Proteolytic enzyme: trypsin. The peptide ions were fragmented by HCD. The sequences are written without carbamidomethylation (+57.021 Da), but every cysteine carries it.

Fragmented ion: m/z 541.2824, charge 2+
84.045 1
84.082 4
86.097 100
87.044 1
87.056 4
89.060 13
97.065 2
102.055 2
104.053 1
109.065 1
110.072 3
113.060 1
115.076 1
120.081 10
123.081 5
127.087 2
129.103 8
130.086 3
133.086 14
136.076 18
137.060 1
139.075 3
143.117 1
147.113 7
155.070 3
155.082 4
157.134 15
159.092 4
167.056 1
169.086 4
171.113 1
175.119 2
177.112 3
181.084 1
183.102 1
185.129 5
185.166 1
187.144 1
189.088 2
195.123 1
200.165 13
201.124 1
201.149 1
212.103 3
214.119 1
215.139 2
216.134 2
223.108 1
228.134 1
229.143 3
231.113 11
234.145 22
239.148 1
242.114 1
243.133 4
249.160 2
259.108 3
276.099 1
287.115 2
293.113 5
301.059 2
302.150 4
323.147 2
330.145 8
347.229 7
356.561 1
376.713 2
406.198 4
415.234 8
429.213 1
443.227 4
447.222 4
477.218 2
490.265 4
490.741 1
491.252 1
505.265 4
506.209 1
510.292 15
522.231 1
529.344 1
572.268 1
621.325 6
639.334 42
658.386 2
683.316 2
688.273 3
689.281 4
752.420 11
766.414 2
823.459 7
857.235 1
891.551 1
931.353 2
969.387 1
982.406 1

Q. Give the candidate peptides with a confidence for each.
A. (-17.03)-QFAIEYISK, confident, 99%

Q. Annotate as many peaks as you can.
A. {"a1": 84.045, "K-NH3 immonium": 84.082, "L/I immonium": 86.097, "E immonium": 102.055, "F immonium": 120.081, "y1-H2O": 129.103, "y1-NH3": 130.086, "Y immonium": 136.076, "y1": 147.113, "int(AI-CO)": 157.134, "int(AI)": 185.129, "int(IS)": 201.124, "int(IE-CO)": 215.139, "y2-H2O": 216.134, "a2": 231.113, "y2": 234.145, "int(IE)": 243.133, "b2": 259.108, "int(EY)": 293.113, "a3": 302.150, "b3": 330.145, "y3": 347.229, "y6^2": 376.713, "int(IEY)": 406.198, "a4": 415.234, "b4": 443.227, "y4": 510.292, "b5": 572.268, "y5-H2O": 621.325, "y5": 639.334, "y6": 752.420, "y7": 823.459}